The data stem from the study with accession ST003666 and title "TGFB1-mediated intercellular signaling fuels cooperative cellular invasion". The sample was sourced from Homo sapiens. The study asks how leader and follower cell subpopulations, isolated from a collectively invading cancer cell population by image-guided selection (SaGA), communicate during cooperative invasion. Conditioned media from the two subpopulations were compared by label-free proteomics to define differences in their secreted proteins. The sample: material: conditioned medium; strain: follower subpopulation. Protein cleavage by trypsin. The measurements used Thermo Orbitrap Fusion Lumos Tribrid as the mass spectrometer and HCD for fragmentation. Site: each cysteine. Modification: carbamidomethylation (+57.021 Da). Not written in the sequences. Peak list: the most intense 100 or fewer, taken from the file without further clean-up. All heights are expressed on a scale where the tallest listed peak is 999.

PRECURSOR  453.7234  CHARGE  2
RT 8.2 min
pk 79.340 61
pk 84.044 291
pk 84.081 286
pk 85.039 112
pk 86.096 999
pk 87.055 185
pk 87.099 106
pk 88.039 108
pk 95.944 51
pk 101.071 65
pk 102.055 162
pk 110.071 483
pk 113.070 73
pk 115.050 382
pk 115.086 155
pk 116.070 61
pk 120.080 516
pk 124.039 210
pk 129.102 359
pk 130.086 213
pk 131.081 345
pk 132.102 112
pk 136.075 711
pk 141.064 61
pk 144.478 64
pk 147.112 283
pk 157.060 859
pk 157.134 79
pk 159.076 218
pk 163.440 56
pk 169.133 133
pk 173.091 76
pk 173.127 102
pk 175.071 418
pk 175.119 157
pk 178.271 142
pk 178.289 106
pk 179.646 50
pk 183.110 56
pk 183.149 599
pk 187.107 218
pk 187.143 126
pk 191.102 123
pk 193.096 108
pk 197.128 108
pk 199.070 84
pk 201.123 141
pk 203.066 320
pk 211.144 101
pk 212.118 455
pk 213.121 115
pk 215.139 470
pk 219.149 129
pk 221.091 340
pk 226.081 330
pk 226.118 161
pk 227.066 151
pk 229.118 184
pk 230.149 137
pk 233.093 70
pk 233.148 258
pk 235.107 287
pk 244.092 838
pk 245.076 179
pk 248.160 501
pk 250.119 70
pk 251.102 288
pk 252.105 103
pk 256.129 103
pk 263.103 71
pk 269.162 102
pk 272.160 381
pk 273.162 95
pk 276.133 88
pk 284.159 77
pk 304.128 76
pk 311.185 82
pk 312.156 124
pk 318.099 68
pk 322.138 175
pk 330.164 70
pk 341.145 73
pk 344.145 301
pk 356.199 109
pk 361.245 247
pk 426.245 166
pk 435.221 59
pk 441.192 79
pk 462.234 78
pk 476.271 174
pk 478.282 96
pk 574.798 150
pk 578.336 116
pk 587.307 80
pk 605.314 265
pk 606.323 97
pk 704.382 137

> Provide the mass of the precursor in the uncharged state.
905.432 Da [(m/z − 1.00728) × 2].

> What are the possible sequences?
SDVEDLTK [0.99]

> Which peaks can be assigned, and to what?
84.044 is imm. E-H2O, 84.081 is imm. K-NH3, 86.096 is imm. L/I, 87.099 is imm. L/I 13C, 88.039 is imm. D, 102.055 is imm. E, 129.102 is y1-H2O+, 130.086 is y1-NH3+, 147.112 is y1+, 175.071 is a2+, 203.066 is b2+, 230.149 is y2-H2O+, 248.160 is y2+, 361.245 is y3+, 476.271 is y4+, 587.307 is y5-H2O+, 605.314 is y5+, 704.382 is y6+

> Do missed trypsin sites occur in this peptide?
Count: 0.

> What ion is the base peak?
The peak at m/z 86.096 is imm. L/I: the immonium ion of leucine or isoleucine.

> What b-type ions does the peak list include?
b2.